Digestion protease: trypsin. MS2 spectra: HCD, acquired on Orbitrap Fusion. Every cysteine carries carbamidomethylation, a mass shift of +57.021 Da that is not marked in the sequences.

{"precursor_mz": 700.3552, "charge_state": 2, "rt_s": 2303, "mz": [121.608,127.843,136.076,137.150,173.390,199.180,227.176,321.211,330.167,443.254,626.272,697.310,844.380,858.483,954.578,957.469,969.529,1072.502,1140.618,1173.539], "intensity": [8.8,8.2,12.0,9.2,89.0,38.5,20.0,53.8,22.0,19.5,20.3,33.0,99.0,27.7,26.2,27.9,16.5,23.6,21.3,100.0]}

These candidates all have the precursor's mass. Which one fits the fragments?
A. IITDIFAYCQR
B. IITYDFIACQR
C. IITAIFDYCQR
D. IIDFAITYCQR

The answer is A, IITDIFAYCQR. b and y ion matches: 8 for A, 3 for B, 4 for C and 3 for D.

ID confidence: 99%
Peak assignments: 626.272: y4; 697.310: y5; 844.380: y6; 957.469: y7; 1072.502: y8; 1173.539: y9; 227.176: b2; 443.254: b4; 199.180: a2; 330.167: int(ITD); 136.076: imm Y